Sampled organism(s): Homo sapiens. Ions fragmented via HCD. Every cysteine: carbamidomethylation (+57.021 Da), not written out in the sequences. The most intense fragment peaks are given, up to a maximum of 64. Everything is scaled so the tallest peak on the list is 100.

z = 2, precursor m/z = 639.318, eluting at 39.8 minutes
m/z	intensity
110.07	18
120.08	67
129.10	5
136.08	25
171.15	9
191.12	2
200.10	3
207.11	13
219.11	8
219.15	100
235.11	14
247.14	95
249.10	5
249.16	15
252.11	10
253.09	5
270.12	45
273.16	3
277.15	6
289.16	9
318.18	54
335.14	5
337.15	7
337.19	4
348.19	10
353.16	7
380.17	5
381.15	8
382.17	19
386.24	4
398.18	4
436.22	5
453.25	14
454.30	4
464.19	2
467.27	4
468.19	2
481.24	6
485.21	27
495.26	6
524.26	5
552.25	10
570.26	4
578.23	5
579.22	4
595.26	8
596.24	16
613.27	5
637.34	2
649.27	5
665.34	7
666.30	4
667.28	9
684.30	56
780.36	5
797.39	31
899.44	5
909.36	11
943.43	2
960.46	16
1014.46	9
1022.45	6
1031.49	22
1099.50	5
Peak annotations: 219.15 [a2]; 247.14 [b2]; 120.08 [F immonium]; 684.30 [y6]; 318.18 [b3]; 270.12 [y2]; 797.39 [y7]; 485.21 [y4]; 136.08 [Y immonium]; 1031.49 [y9]; 382.17 [int(FAY)]; 110.07 [H immonium]; 960.46 [y8]; 596.24 [y5-NH3]; 249.16 [int(YI-CO)]; 235.11 [int(AY)]; 207.11 [int(AY-CO)]; 348.19 [int(AYI)]; 252.11 [y2-H2O]; 1014.46 [y9-NH3]; 667.28 [y6-NH3]; 381.15 [y3-NH3]; 595.26 [y5-H2O]; 219.11 [int(FA)]; 353.16 [int(SQH)]; 481.24 [b4]; 277.15 [int(YI)]; 495.26 [int(FAYI)]; 780.36 [y7-NH3]; 380.17 [y3-H2O]; 253.09 [y2-NH3]; 335.14 [int(SQH-H2O)]; 613.27 [y5]; 666.30 [y6-H2O]; 398.18 [y3]; 200.10 [int(AQ)]; 943.43 [y8-NH3]; 468.19 [y4-NH3]; 191.12 [int(FA-CO)]
Candidate peptides:
* VFAYIAQSQHN, 0.99
Calculated monoisotopic mass: 1276.6200 Da | Bond coverage: 8 of 10 | Protein match: Low density lipoprotein receptor adapter protein 1 (LDLRAP1, Q5SW96) | Species: Homo sapiens | Neutral mass: 1276.621 Da | Residues the ladder does not order: V1-F2, H10-N11